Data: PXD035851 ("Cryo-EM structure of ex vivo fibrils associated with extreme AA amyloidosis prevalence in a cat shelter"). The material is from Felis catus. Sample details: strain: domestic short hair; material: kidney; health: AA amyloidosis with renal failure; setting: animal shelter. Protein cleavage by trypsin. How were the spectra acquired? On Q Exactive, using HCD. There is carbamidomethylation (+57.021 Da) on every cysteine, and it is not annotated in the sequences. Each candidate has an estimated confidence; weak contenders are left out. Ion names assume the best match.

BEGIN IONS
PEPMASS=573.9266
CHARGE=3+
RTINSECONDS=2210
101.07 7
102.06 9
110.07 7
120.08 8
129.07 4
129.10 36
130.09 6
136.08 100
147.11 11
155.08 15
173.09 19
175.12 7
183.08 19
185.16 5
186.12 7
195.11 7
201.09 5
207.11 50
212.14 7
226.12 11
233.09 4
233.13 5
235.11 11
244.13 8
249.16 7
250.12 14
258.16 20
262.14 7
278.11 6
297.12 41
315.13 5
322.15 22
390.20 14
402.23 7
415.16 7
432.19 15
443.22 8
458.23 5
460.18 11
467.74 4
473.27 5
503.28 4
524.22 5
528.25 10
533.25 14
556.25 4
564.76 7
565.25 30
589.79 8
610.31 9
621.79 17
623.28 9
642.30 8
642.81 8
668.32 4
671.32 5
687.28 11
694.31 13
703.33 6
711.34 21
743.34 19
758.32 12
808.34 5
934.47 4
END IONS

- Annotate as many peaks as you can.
  147.11 y_1 +K, 262.14 y_2 +D, 390.20 y_4 +GA, 503.28 y_5 +I, 642.30 y_11++, 743.34 y_13++ +SD, 235.11 b_2 +AY, 129.10 y_1-H2O, 130.09 y_1-NH3, 244.13 y_2-H2O, 610.31 y_11-CH4SO++, 711.34 y_13-CH4SO++, 207.11 a_2, 297.12 EAN-H2O internal, 315.13 EAN internal, 102.06 imm(E), 136.08 imm(Y), 642.81 y_11++ isotope

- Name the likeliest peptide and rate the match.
  #1 AYSDM[+15.9949]REANYIGADK, 0.99

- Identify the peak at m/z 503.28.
  The peak at m/z 503.28 is y_5: the last 5 residues (IGADK), charge 1+.

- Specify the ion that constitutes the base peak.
  That peak, m/z 136.08, is imm(Y): the immonium ion of tyrosine.